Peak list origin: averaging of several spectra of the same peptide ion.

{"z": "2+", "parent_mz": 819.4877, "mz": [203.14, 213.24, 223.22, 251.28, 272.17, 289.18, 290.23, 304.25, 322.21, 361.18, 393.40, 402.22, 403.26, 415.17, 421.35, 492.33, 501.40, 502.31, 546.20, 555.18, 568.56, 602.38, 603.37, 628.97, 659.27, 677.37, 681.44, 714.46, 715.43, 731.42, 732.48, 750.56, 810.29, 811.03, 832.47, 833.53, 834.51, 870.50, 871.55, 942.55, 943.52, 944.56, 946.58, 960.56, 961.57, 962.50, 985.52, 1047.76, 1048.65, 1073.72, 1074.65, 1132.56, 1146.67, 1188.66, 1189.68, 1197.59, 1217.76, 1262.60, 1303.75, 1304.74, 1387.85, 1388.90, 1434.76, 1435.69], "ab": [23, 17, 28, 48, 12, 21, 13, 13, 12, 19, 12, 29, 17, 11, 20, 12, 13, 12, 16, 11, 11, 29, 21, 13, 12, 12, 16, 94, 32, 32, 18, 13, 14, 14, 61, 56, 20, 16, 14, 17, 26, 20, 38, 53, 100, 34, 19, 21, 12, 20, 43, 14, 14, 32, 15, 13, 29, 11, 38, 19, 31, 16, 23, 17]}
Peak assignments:
mz,ion
223.22,a2
251.28,b2
304.25,b3-H2O
322.21,b3
421.35,b4
492.33,b5
750.56,y7
870.50,b9-H2O
946.58,y9
1047.76,y10
1048.65,y10 13C
1146.67,y11
1217.76,y12
1387.85,y14
1388.90,y14 13C
Candidates, best first: {"HLAVAVTPVAGQLDL(+6)K": "99%"}
Molecular formula: C68[13C]6H126N20O21 | From protein: Cys-tRNA(Pro)/Cys-tRNA(Cys) deacylase YbaK (ybaK, P0AAR3) | Taxon: Escherichia coli | Order not shown by the fragments: H1-L2, P8-V9, A10-K16

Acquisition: Sample source (organism): Escherichia coli. Fragmentation = HCD. The fragment scans are low resolution (about ±0.5 m/z).